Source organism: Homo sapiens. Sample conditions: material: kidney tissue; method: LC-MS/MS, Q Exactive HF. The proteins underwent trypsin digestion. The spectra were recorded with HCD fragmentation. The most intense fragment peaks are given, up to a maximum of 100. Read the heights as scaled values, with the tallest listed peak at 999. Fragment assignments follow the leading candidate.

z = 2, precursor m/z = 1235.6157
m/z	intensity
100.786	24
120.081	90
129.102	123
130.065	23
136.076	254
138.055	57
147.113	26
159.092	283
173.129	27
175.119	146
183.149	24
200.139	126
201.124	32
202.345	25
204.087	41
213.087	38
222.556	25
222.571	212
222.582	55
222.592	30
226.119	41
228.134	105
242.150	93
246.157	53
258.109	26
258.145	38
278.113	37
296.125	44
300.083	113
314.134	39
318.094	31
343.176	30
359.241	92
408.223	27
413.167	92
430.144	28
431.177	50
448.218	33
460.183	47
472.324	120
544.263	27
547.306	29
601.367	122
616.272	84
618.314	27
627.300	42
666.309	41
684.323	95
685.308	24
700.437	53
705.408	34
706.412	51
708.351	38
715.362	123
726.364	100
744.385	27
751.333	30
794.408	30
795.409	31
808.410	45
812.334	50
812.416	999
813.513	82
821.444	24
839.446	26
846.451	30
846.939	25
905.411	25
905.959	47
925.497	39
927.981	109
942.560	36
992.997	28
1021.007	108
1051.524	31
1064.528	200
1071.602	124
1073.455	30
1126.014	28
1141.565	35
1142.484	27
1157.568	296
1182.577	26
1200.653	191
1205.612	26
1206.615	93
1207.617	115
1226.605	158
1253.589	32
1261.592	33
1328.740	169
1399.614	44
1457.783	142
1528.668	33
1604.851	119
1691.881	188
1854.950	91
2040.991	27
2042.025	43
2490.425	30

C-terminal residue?
Arginine (R)

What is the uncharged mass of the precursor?
(m/z − 1.00728) × 2 = 2469.217 Da.

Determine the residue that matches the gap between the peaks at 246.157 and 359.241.
With a residue mass of 113.084, leucine or isoleucine (L/I) matches the gap of 113.084.

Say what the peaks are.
[(120.08, "F immonium"), (129.10, "a_2"), (136.08, "Y immonium"), (159.09, "W immonium"), (175.12, "y_1"), (246.16, "y_2"), (258.15, "EK internal"), (343.18, "b_3"), (359.24, "y_3"), (460.18, "WSGE internal"), (472.32, "y_4"), (601.37, "y_5"), (616.27, "b_6"), (700.44, "y_6"), (794.41, "y_13-NH3^2"), (813.51, "y_7"), (846.45, "y_14^2"), (927.98, "y_15^2"), (942.56, "y_8"), (1021.01, "y_17^2"), (1064.53, "y_18^2"), (1071.60, "y_9"), (1142.48, "b_10"), (1157.57, "y_19^2"), (1200.65, "y_10"), (1226.61, "precursor-H2O^2"), (1328.74, "y_11"), (1399.61, "b_12"), (1457.78, "y_12"), (1528.67, "b_13"), (1604.85, "y_13"), (1691.88, "y_14"), (1854.95, "y_15"), (2040.99, "y_17")]

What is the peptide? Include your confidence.
1. GVWSGEYSFEKEEELVELLAR | secure

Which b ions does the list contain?
b3, b6, b10, b12 and b13.

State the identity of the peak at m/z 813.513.
Ion y_7 is the peak at m/z 813.513: the last 7 residues (LVELLAR), charge 1+.

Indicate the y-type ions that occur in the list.
y1, y2, y3, y4, y5, y6, y7, y8, y9, y10, y11, y12, y13, y14, y15, y17, y18 and y19.